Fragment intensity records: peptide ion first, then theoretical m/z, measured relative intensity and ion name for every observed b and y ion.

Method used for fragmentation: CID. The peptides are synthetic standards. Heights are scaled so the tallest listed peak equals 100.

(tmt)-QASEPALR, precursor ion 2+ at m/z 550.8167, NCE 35
175.119 9 y1
228.650 1 y4++
288.203 1 y2
358.229 14 b1
359.240 2 y3
372.206 3 y7++
429.266 7 b2
456.293 100 y4
516.298 10 b3
585.336 2 y5
645.341 93 b4
672.367 10 y6
742.393 2 b5
743.405 24 y7
813.430 24 b6
926.514 19 b7

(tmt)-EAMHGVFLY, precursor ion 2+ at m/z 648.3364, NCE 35
295.165 1 y2
349.678 3 b4++
378.189 12 b5++
427.723 34 b6++
442.234 2 y3
501.257 100 b7++
557.799 67 b8++
561.290 3 b3
698.349 6 b4
735.382 1 y6
755.371 2 b5
854.439 13 b6
1001.508 2 b7

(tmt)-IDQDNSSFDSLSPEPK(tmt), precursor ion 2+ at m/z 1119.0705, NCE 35
343.254 3 b1
376.276 7 y1
458.281 31 b2
473.328 100 y2
586.340 4 b3
602.371 4 y3
699.424 59 y4
701.367 48 b4
768.891 2 y12++
786.456 35 y5
815.410 10 b5
899.540 6 y6
902.442 8 b6
986.572 82 y7
989.474 6 b7
1101.599 13 y8
1136.542 5 b8
1248.667 5 y9
1251.569 96 b9
1335.699 5 y10
1338.601 10 b10
1422.731 7 y11
1451.685 24 b11
1536.774 23 y12
1538.717 32 b12
1635.770 1 b13
1651.801 3 y13
1764.812 37 b14
1779.860 7 y14
1861.865 1 b15
1894.887 4 y15

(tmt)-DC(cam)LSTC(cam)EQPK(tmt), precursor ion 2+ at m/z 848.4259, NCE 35
345.197 19 b1
376.276 16 y1
473.328 100 y2
505.228 26 b2
601.387 14 y3
618.312 23 b3
705.344 20 b4
730.430 10 y4
806.392 14 b5
890.460 17 y5
966.422 13 b6
991.508 22 y6
1078.540 38 y7
1095.465 50 b7
1191.624 10 y8
1223.523 82 b8
1320.576 2 b9
1351.655 20 y9

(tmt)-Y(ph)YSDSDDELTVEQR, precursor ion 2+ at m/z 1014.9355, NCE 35
303.178 11 y2
432.220 11 y3
473.200 23 b1
495.249 1 y8++
531.289 9 y4
632.336 18 y5
636.263 7 b2
697.307 1 y12++
723.295 4 b3
745.420 21 y6
838.322 100 b4
874.463 72 y7
925.354 16 b5
989.490 72 y8
1040.381 55 b6
1104.517 8 y9
1155.408 68 b7
1191.549 85 y10
1284.451 20 b8
1306.576 7 y11
1393.608 9 y12
1397.535 15 b9
1556.671 11 y13
1597.651 3 b11
1726.693 16 b12
1854.752 8 b13

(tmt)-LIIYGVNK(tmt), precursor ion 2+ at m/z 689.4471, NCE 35
343.254 59 b1
376.276 17 y1
456.338 85 b2
461.782 1 y6++
490.319 33 y2
569.422 90 b3
589.387 15 y3
646.409 85 y4
732.486 47 b4
789.507 19 b5
809.472 100 y5
888.576 23 b6
922.556 92 y6
1002.619 10 b7
1035.640 65 y7

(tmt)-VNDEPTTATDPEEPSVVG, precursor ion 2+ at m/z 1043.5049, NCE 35
458.261 23 y5
558.308 3 b3
587.304 4 y6
687.351 11 b4
716.346 2 y7
784.404 1 b5
813.399 67 y8
885.452 18 b6
928.426 19 y9
986.499 11 b7
1029.474 7 y10
1057.536 15 b8
1100.511 6 y11
1158.584 28 b9
1201.558 10 y12
1273.611 100 b10
1399.659 5 y14
1499.706 8 b12
1628.749 61 b13

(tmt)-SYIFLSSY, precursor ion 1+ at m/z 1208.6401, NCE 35
480.266 27 b2
593.350 57 b3
740.418 97 b4
853.502 100 b5
940.534 68 b6
1027.566 27 b7

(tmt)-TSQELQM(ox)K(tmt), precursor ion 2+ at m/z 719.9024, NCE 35
331.218 23 b1
376.276 41 y1
418.250 16 b2
447.252 1 y5++
523.311 19 y2
546.308 26 b3
554.797 1 y7++
651.370 31 y3
675.351 100 b4
764.454 42 y4
788.435 50 b5
893.496 25 y5
916.494 61 b6
1021.555 11 y6
1063.529 22 b7
1108.587 36 y7

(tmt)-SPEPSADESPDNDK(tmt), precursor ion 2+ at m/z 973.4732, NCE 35
317.202 16 b1
376.276 57 y1
414.255 1 b2
491.303 5 y2
543.298 48 b3
605.346 69 y3
640.350 2 b4
702.328 24 y11++
720.373 6 y4
727.382 9 b5
798.419 10 b6
815.376 21 y13++
817.425 58 y5
904.457 47 y6
913.446 100 b7
1033.500 73 y7
1042.489 32 b8
1129.521 25 b9
1148.527 20 y8
1219.564 11 y9
1226.574 1 b10
1306.596 5 y10
1341.601 65 b11
1403.649 76 y11
1455.644 5 b12
1532.691 2 y12
1570.671 59 b13
1629.744 44 y13

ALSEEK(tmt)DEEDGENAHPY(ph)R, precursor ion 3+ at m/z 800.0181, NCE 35
272.160 3 b3
326.634 7 y4++
401.203 3 b4
418.149 8 y2
419.174 4 y6++
444.255 2 b6++
483.695 5 y7++
501.769 3 b7++
512.206 33 y8++
515.201 94 y3
530.246 3 b5
569.719 31 y9++
630.811 11 b9++
634.241 10 y10++
652.260 25 y4
688.325 8 b10++
698.762 10 y11++
716.836 5 b11++
723.297 24 y5
756.275 38 y12++
781.357 76 b12++
837.340 13 y6
838.378 9 b13++
873.897 16 b14++
887.504 8 b6
934.904 26 y13++
942.426 100 b15++
966.383 3 y7
990.953 13 b16++
999.426 2 y14++
1002.531 16 b7
1023.404 12 y8
1063.947 11 y15++
1107.463 6 y16++
1112.468 20 b17++
1131.573 6 b8
1138.431 6 y9
1260.616 7 b9
1267.474 2 y10
1375.643 15 b10
1432.664 1 b11
1511.543 1 y12
1561.707 2 b12
1675.750 2 b13
1746.787 5 b14

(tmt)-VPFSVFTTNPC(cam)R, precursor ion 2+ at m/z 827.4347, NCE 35
329.239 30 b1
432.202 4 y3
546.245 3 y4
573.360 2 b3
647.293 2 y5
660.392 3 b4
663.319 2 y11++
748.341 5 y6
759.460 4 b5
895.409 9 y7
906.529 3 b6
994.477 4 y8
1007.576 2 b7
1081.510 5 y9
1108.624 2 b8
1222.667 5 b9
1228.578 2 y10
1325.631 100 y11
1479.750 1 b11

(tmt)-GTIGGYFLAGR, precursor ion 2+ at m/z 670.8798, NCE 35
232.140 3 y2
287.192 16 b1
303.178 5 y3
388.239 40 b2
416.262 9 y4
501.323 27 b3
558.345 16 b4
563.330 12 y5
615.366 31 b5
726.393 7 y6
778.430 91 b6
783.415 18 y7
840.436 86 y8
925.498 100 b7
953.520 39 y9
1038.582 50 b8
1054.568 25 y10
1109.619 32 b9
1166.641 31 b10

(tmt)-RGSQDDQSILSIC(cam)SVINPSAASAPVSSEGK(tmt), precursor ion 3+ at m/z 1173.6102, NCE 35
376.276 4 y1
386.271 16 b1
387.209 1 b5++
433.297 7 y2
444.722 4 b6++
466.766 2 y7++
530.325 1 b3
562.340 2 y3
608.810 4 b9++
649.372 4 y4
658.383 1 b4
665.352 4 b10++
708.868 11 b11++
736.404 11 y5
765.410 5 b12++
773.410 17 b5
835.472 4 y6
845.425 9 b13++
871.978 4 y16++
888.437 37 b6
915.494 5 y17++
932.525 79 y7
938.475 28 b15++
995.017 40 b16++
1003.562 21 y8
1016.496 5 b7
1052.051 100 y19++
1090.594 29 y9
1095.567 5 y20++
1100.565 28 b18++
1103.528 5 b8
1144.081 12 b19++
1152.109 17 y21++
1161.631 18 y10
1179.600 5 b20++
1215.118 16 b21++
1216.612 10 b9
1232.668 7 y11
1258.634 22 b22++
1294.153 39 b23++
1316.197 5 y24++
1319.700 6 y12
1329.696 15 b10
1342.679 1 b24++
1373.710 2 y25++
1392.213 7 b25++
1416.728 66 b11
1435.729 2 b26++
1529.812 11 b12
1530.796 29 y14
1543.767 6 b28++
1572.277 4 b29++
1643.880 12 y15
1742.949 1 y16
1829.981 1 y17
1875.943 4 b15
1989.027 6 b16
1990.011 5 y18